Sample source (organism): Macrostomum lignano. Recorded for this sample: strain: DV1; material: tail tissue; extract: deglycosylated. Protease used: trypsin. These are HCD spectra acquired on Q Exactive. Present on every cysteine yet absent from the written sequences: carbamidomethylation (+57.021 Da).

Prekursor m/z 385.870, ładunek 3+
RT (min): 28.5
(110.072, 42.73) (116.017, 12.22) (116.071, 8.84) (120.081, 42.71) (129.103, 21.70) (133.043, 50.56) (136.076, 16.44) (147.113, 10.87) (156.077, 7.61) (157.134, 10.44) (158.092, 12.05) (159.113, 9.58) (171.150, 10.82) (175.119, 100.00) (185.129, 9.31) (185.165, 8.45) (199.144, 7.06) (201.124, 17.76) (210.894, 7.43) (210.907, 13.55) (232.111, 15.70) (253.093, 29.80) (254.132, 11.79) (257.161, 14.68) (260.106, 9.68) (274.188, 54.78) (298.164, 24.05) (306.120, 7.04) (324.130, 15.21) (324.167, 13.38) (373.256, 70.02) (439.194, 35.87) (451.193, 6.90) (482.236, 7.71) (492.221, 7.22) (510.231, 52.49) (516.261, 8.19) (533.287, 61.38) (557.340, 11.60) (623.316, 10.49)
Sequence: SVHDALCVVR, probability 0.99
Mods: only the fixed ones | Elemental formula: C48H82N16O15S | Intensity explained: 74% | Neutral mass: 1154.588 Da
Annotation: 175.119 = y1 +R | 274.188 = y2 +V | 373.256 = y3 +V | 533.287 = y4 +C | 324.167 = b3 +SVH | 439.194 = b4 +D | 510.231 = b5 +A | 623.316 = b6 +L | 158.092 = y1-NH3 | 257.161 = y2-NH3 | 516.261 = y4-NH3 | 492.221 = b5-H2O | 482.236 = b9-H2O 2+ | 159.113 = a2 | 157.134 = int(AL-CO) | 171.150 = int(VV-CO) | 185.129 = int(AL) | 199.144 = int(VV) | 232.111 = int(CV-CO) | 253.093 = int(HD) | 260.106 = int(CV) | 324.130 = int(HDA) | 110.072 = Imm-H | 133.043 = Imm-C(cam)